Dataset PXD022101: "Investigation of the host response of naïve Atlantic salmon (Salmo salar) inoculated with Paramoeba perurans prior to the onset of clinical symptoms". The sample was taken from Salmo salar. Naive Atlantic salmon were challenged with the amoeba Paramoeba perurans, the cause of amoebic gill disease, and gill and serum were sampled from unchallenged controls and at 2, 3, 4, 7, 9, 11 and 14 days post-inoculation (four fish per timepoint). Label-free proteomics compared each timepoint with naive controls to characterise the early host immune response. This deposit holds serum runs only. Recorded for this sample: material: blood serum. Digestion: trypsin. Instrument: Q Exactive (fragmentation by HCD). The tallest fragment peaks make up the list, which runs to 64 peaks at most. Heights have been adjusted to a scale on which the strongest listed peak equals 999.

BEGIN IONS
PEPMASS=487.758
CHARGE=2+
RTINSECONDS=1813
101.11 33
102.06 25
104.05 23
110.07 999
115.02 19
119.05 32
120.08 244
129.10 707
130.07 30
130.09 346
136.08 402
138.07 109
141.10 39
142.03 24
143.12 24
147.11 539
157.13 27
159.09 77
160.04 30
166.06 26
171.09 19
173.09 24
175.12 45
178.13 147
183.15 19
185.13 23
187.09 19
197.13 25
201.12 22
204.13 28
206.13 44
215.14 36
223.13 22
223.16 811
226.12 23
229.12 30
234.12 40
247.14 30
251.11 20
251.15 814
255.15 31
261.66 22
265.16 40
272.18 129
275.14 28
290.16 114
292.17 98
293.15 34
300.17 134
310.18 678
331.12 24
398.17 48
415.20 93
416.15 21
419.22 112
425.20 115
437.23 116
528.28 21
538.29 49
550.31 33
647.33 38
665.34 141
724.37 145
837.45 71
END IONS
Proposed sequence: HLWLDYK
Probability: 99%
Calculated monoisotopic mass: 973.5022 Da; Protein: Pyruvate kinase (pk, B5DGU1); Protein positions: 155-161; Observed mass: 973.501 Da; Residues the ladder does not order: none
Annotated peaks: 101.11 imm(K), 110.07 imm(H), 129.10 y1-18, 130.09 y1-17, 136.08 imm(Y), 147.11 y1, 159.09 imm(W), 201.12 int LD-28, 223.16 a2, 229.12 int LD, 251.15 b2, 272.18 int LW-28, 292.17 y2-18, 293.15 y2-17, 300.17 int LW, 310.18 y2, 415.20 int WLD, 419.22 b3-18, 425.20 y3, 437.23 b3, 528.28 int LWLD, 538.29 y4, 550.31 b4, 647.33 b5-18, 665.34 b5, 724.37 y5, 837.45 y6